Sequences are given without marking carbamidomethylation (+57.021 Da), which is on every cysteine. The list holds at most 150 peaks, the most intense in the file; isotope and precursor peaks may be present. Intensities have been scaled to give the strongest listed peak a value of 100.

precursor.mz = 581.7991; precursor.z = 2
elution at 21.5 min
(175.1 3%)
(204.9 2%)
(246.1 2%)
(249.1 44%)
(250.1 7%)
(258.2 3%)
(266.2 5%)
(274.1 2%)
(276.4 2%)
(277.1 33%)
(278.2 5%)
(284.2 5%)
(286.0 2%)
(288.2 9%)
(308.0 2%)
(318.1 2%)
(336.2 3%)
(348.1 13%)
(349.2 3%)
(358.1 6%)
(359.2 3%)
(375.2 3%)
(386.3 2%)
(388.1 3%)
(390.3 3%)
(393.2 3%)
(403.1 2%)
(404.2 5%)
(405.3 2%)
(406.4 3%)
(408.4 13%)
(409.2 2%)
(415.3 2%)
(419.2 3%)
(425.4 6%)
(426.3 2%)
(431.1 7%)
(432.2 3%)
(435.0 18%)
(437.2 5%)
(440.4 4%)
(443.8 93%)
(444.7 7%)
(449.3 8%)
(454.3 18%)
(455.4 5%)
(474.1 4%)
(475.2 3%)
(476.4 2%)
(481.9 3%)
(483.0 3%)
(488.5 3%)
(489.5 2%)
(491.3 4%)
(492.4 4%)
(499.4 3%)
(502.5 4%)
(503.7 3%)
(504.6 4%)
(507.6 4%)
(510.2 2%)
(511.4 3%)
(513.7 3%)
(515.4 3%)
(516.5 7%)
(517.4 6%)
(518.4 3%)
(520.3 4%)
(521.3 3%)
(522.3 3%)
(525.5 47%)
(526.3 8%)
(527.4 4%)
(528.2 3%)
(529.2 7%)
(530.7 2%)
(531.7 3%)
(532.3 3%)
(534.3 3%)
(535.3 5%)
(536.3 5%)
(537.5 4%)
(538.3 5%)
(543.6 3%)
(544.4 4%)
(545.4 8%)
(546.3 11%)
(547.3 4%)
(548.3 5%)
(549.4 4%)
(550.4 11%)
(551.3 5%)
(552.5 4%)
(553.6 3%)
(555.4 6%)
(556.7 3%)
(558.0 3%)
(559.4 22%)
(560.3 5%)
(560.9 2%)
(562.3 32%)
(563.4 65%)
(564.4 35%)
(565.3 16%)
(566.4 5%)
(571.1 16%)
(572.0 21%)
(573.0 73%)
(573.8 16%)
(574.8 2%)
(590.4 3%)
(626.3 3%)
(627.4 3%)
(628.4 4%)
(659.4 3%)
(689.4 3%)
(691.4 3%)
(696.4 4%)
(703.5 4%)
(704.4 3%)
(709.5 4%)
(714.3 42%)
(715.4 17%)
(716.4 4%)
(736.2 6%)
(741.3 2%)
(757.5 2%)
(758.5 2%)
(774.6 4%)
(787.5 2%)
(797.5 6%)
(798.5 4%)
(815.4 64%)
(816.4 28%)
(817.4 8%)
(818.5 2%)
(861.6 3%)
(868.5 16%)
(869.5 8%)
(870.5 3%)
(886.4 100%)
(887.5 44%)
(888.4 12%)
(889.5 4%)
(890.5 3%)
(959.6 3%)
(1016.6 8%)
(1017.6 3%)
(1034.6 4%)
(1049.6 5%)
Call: LYATMEK[Acetyl]HK - 99%
Formula: C52H83N13O15S
Explained intensity: 49%
Cleavages seen: 7 of 8
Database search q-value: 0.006
Measured neutral mass: 1161.584 Da
Order not shown by the fragments: M5-E6
Ion assignments:
- 249.1: a2
- 266.2: y2-H2O
- 277.1: b2
- 284.2: y2
- 348.1: b3
- 408.4: y6(2+)
- 443.8: y7(2+)
- 454.3: y3
- 455.4: y3 iso1
- 525.5: y8(2+)
- 562.3: b5-H2O
- 573.0: precursor-H2O(2+)
- 714.3: y5
- 715.4: y5 iso1
- 815.4: y6
- 816.4: y6 iso1
- 886.4: y7
- 887.5: y7 iso1
- 1016.6: b8
- 1017.6: b8 iso1

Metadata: The protease here was trypsin. Instrument = LTQ Orbitrap Elite; fragmentation = CID. Fragment tolerance: 0.5 m/z.